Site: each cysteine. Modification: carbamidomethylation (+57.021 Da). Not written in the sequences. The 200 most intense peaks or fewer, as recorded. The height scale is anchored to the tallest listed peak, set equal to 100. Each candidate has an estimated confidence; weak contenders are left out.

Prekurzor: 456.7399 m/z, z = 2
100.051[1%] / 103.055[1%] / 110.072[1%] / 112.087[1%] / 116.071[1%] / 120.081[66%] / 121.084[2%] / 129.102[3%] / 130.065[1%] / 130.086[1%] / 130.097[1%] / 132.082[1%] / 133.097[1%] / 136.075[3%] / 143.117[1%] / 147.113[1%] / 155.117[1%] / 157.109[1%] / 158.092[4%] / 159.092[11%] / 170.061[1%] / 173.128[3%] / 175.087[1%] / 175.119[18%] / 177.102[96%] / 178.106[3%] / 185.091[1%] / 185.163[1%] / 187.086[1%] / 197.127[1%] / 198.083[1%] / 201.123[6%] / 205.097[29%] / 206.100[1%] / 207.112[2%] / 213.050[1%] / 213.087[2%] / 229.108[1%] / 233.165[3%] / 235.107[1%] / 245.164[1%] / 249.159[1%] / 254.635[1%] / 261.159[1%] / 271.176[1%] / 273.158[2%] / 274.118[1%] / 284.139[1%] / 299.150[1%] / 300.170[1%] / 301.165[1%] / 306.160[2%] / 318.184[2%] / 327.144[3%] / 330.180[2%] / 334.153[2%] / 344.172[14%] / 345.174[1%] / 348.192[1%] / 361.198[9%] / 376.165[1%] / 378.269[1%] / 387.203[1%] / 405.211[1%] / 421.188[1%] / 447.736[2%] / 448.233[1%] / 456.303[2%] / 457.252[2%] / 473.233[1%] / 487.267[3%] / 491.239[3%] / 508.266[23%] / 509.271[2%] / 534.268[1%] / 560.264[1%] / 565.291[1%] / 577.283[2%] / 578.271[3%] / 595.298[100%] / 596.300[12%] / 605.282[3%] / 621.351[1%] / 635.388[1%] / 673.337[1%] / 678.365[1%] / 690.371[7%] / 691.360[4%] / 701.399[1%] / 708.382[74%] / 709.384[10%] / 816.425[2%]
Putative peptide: GFLSFWR [confident]
Modifications: none
Elemental formula: C46H61N11O9
Calculated mass: 911.4654 Da
Precursor error: -0.1 ppm
Explained intensity: 91%
Backbone bonds with an ion: 5 of 6
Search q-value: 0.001
Source protein: ADP/ATP translocase 1 (Slc25a4, P48962)
Residues: 66-72
Species: Mus musculus
Neutral mass: 911.465 Da
Termini: one end was not made by the enzyme
Fragment assignments: 595.298 = y4, 177.102 = a2, 708.382 = y5, 120.081 = imm. F, 205.097 = b2, 508.266 = y3, 175.119 = y1, 344.172 = y2-NH3, 596.300 = y4 M+1, 159.092 = imm. W, 709.384 = y5 M+1, 361.198 = y2, 690.371 = y5-H2O, 201.123 = int(LS), 158.092 = y1-NH3, 691.360 = y5-NH3, 491.239 = y3-NH3, 178.106 = a2 M+1, 173.128 = int(LS-CO), 233.165 = int(FL-CO), 578.271 = y4-NH3, 334.153 = int(FW), 318.184 = b3, 577.283 = y4-H2O, 330.180 = int(FLS-H2O), 509.271 = y3 M+1, 447.736 = precursor-H2O++, 121.084 = imm. F M+1, 207.112 = int(SF-CO), 306.160 = int(FW-CO), 348.192 = int(FLS), 421.188 = int(SFW), 235.107 = int(SF), 261.159 = int(FL), 405.211 = b4, 206.100 = b2 M+1, 448.233 = precursor-H2O++ M+1, 157.109 = y1-H2O, 112.087 = imm. R-NH3, 387.203 = b4-H2O, 345.174 = y2-NH3 M+1, 534.268 = b5-H2O, 187.086 = b2-H2O, 300.170 = b3-H2O

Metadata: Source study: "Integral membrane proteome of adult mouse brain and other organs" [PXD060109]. The specimen is from Mus musculus. Sample details: genotype: wild type; material: heart; extract: integral membrane fraction (carbonate-extracted); time: adult. Enzyme: trypsin.